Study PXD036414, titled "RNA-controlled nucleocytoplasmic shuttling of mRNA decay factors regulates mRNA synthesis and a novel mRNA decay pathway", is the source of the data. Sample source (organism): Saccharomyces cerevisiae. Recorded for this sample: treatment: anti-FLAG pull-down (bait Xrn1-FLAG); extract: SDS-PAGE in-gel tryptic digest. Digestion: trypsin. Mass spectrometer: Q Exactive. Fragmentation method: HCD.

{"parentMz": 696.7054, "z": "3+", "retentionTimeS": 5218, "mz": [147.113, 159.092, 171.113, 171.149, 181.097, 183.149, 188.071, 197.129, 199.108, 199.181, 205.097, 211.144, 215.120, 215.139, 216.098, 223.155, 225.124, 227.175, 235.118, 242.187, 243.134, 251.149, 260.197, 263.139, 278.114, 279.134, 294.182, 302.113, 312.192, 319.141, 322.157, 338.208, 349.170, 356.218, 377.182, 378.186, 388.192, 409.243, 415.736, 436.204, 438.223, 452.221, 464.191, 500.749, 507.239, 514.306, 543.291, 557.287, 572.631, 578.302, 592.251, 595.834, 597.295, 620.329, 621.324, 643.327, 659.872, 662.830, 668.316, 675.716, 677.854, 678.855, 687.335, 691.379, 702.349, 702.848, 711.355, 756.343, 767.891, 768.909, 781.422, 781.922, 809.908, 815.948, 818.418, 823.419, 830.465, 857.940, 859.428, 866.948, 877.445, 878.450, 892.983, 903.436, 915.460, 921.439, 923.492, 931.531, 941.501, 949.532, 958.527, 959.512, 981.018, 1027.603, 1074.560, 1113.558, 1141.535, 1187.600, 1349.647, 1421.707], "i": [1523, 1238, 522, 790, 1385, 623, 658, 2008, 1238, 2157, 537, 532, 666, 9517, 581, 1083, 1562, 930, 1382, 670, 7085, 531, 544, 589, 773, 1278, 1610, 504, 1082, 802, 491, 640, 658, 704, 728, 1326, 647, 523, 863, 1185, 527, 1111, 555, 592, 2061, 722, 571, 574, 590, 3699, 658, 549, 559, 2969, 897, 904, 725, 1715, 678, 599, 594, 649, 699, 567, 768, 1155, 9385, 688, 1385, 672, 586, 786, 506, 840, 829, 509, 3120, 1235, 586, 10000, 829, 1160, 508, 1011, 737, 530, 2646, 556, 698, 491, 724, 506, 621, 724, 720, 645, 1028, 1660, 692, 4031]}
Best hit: EILPTIPHNDQPILASSDK (firm)
Mods: none
Formula: C92H150N24O31
Bonds covered: 14 of 18
From protein: Nucleolar protein NET1 (NET1, P47035)
Position in protein: 542-560
Organism: Saccharomyces cerevisiae
Precursor neutral mass: 2087.094 Da
Ion assignments:
147.113,y1
171.113,int(PT-CO)
181.097,int(PT-H2O)
183.149,int(LP-CO)
199.108,int(PT)
199.181,int(IL-CO)
211.144,int(LP)
215.139,a2
225.124,b2-H2O
227.175,int(IL)
235.118,int(PH)
243.134,b2
294.182,int(LPT-H2O)
312.192,int(LPT)
338.208,b3-H2O
349.170,y3
356.218,b3
409.243,int(PTIP)
415.736,y8²⁺
436.204,y4
464.191,int(PHND)
507.239,y5
557.287,b10-NH3²⁺
578.302,y16³⁺
592.251,int(PHNDQ)
620.329,y6
662.830,y12²⁺
702.349,y13-H2O²⁺
702.848,y13-NH3²⁺
711.355,y13²⁺
767.891,y14²⁺
809.908,y15-NH3²⁺
818.418,y15²⁺
830.465,y8
857.940,y16-H2O²⁺
866.948,y16²⁺
923.492,y17²⁺
941.501,y9-NH3
958.527,y9
1113.558,b10-NH3
1187.600,y11
1421.707,y13